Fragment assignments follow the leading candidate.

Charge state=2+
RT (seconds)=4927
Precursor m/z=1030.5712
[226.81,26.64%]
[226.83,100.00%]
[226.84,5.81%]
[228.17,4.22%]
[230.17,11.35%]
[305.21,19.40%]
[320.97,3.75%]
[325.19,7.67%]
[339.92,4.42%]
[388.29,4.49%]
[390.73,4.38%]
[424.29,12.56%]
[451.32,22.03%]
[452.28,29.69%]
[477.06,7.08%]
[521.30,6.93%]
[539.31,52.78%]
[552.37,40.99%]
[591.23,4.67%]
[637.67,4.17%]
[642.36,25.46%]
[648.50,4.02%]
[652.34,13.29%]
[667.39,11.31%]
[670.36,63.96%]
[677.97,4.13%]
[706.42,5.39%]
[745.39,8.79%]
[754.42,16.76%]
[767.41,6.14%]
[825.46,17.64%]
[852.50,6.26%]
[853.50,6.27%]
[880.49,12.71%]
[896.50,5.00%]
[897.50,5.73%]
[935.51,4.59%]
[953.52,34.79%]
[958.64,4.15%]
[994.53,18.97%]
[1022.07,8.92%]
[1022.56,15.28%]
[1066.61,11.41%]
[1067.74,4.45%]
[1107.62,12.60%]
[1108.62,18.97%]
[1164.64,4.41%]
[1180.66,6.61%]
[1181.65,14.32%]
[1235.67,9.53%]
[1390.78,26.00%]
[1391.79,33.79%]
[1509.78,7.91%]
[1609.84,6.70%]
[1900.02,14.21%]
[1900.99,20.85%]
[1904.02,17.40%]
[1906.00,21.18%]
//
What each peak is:
451.32,y1
552.37,y2
667.39,y3
754.42,y4
825.46,y5
896.50,y6
953.52,y7
1066.61,y8
1180.66,y9
1390.78,y11
452.28,b1
539.31,b2
670.36,b3
767.41,b4
880.49,b5
994.53,b6
1107.62,b7
1164.64,b8
1235.67,b9
935.51,y7-H2O
521.30,b2-H2O
652.34,b3-H2O
424.29,a1
642.36,a3
852.50,a5
1022.07,p-NH3(2+)
325.19,int PLN
305.21,cleaved tag
853.50,a5 M+1
897.50,y6 M+1
1022.56,p-NH3(2+) M+1
1391.79,y11 M+1
Proposed peptide: [+304.2071]-FSMPLNIGAASDTK[+304.2071] [almost certain]
Precursor error: +0.5 ppm; Share of listed intensity explained: 63%; Backbone bonds with an ion: 13 of 13; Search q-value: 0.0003; Precursor neutral mass: 2059.128 Da; Residues whose order the peaks leave open: none

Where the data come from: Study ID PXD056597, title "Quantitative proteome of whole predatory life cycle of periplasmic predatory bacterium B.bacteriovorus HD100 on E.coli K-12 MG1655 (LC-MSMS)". Biological source: Bdellovibrio bacteriovorus HD100. The sample: strain: HD100 and K-12 MG1655; material: cell pellet; genotype: wild type; medium: Ca/HEPES buffer. Digestion enzyme: trypsin. Spectrometer: Orbitrap Fusion Lumos.